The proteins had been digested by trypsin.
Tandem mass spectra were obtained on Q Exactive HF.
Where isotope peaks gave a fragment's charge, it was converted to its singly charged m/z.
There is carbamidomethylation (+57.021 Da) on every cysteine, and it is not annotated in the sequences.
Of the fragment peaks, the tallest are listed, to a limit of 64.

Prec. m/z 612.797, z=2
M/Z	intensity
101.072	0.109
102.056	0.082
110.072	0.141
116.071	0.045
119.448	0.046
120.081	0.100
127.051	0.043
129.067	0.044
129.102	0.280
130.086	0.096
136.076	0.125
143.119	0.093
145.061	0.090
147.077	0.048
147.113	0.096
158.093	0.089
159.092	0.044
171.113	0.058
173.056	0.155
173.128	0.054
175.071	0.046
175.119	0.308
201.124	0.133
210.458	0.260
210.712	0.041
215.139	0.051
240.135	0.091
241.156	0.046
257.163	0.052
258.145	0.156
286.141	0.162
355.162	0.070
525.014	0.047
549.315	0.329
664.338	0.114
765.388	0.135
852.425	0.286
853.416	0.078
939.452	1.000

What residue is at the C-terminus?
Arginine (R)

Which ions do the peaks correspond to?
{"immonium Q": 101.072, "immonium F": 120.081, "int(GI-CO)": 143.119, "a2": 145.061, "int(SS-CO)": 147.077, "y1-NH3": 158.093, "int(GI)": 171.113, "b2": 173.056, "int(IS-CO)": 173.128, "int(SS)": 175.071, "y1": 175.119, "int(IS)": 201.124, "y2-NH3": 257.163, "a3": 258.145, "b3": 286.141, "b4-H2O": 355.162, "y4": 549.315, "y5": 664.338, "y6": 765.388, "y7": 852.425, "y8": 939.452}

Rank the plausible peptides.
1. DGISSTDFQVR (0.99)

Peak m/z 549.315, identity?
m/z 549.315: y4, the last 4 residues (FQVR), charge 1+.